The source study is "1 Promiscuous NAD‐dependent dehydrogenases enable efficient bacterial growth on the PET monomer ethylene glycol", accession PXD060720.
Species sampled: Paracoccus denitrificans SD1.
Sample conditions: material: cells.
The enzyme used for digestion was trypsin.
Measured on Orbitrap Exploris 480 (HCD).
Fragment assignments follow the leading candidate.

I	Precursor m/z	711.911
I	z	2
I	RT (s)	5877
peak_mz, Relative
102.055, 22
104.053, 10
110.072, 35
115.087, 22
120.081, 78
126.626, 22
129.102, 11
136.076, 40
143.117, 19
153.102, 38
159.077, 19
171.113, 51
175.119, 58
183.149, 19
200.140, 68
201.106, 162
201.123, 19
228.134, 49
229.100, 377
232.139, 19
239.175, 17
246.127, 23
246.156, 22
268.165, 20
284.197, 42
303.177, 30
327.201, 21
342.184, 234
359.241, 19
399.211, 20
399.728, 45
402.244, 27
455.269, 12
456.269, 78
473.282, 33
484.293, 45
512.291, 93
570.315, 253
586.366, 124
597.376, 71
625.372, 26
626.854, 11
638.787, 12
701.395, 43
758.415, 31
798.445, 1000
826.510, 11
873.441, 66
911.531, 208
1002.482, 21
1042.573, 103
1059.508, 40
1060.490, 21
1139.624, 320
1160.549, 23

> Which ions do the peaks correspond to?
y1 +R at 175.119, y2 +G at 232.139, y3 +A at 303.177, y4 +V at 402.244, y5 +A at 473.282, y6 +L at 586.366, y7 +D at 701.395, y8 +P at 798.445, y8^2+ at 399.728, y9 +L at 911.531, y9^2+ at 456.269, y10 +M at 1042.573, y11 +P at 1139.624, y11^2+ at 570.315, y12^2+ +L at 626.854, b2 +LG at 171.113, b3 +L at 284.197, b5 +PM at 512.291, b6 +L at 625.372, b2-18 at 153.102, a2 at 143.117, a5 at 484.293, a6 at 597.376, PM-28 internal at 201.106, VAG internal at 228.134, PM internal at 229.100, GLP internal at 268.165, LPM internal at 342.184, LPML internal at 455.269, imm M at 104.053

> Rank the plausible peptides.
LGLPMLPDLAVAGR
Chance of being right: 99%